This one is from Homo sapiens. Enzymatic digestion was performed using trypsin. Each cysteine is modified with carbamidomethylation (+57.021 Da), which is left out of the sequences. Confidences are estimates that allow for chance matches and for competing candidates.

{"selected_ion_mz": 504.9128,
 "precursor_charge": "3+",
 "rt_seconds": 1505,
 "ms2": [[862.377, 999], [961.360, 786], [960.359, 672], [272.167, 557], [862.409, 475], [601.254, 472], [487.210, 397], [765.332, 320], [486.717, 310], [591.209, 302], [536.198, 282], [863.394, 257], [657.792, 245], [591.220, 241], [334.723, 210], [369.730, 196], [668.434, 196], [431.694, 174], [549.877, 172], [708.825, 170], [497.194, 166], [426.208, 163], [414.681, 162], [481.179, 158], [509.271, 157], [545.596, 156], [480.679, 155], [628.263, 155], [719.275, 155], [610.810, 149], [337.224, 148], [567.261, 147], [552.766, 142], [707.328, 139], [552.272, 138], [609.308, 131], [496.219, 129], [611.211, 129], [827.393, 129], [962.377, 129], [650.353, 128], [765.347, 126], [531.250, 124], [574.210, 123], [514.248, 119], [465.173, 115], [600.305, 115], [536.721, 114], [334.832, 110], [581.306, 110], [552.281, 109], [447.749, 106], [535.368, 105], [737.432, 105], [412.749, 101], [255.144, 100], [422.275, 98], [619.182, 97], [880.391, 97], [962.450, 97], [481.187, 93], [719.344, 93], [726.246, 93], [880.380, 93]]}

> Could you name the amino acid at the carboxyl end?
The residue is arginine (R).

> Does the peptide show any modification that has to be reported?
Yes, phosphorylation on S11.

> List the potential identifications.
VVIIQPHDDGS[Phospho]PR 99%

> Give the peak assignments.
ion	m/z
y2	272.167
y5	611.211
y6	726.246
y8	960.359
y8^2	480.679
y10^2	601.254
y11^2	657.792
y12^2	707.328
b9^2	509.271
y2-NH3	255.144
y6-H3PO4	628.263
y7-H3PO4	765.332
y8-H3PO4	862.377
y8-H3PO4^2	431.694
y9-NH3^2	536.198
y10-H3PO4^2	552.272
b5-H2O	535.368
int(PHDD)	465.173
y8^2 M+1	481.179
y8 M+1	961.360

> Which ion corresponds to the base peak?
mz=862.377; ion=y8-H3PO4; description=the last 8 residues (PHDDGSPR), charge 1+ after loss of phosphoric acid

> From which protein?
Signal-induced proliferation-associated 1-like protein 2 (SIPA1L2, Q9P2F8), residues 1019 to 1031.

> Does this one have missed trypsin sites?
The peptide contains none.